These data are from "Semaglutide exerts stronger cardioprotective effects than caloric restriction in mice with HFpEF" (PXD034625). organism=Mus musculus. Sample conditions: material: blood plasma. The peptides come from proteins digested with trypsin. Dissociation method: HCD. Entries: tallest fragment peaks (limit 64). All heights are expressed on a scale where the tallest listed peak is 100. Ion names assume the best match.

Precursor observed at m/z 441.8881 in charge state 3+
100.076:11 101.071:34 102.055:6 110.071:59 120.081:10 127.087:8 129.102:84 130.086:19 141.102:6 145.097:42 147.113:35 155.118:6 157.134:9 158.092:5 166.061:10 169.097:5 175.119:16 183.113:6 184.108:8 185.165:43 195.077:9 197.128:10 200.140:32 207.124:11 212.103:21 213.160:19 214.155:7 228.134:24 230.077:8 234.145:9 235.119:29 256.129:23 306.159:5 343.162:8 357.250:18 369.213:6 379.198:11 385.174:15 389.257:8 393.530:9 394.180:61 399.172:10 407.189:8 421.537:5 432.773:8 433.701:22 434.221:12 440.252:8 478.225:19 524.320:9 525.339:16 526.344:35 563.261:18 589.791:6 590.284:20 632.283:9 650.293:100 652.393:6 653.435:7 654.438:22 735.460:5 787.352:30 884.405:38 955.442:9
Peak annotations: 650.293 is y5+, 394.180 is y6++, 110.071 is imm(H), 884.405 is y7+, 101.071 is imm(Q), 787.352 is y6+, 235.119 is int PH, 228.134 is a2+, 256.129 is b2+, 433.701 is y7-H2O++, 590.284 is y10-NH3++, 478.225 is y8++, 563.261 is y4+, 175.119 is y1+, 385.174 is y6-H2O++, 434.221 is y3+, 207.124 is int PH-CO, 100.076 is a1+, 632.283 is y5-H2O+, 955.442 is y8+, 440.252 is b4+, 369.213 is b3+, 102.055 is imm(E), 589.791 is y10-H2O++, 141.102 is int AP-CO, 158.092 is y1-NH3+, 169.097 is int AP, 306.159 is y2+
What it could be:
1. [+26.0157]-TQLAPHSEQMR [85%]
Mods: an acetaldehyde adduct on the N-terminus; Mass error: +1.8 ppm; Matched intensity: 51%; Bonds covered: 9 of 10; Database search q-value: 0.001; Source protein: Apolipoprotein A-I (Apoa1, Q00623); Taxon: Mus musculus; Observed mass: 1322.642 Da; Order taken from the database: T1-Q2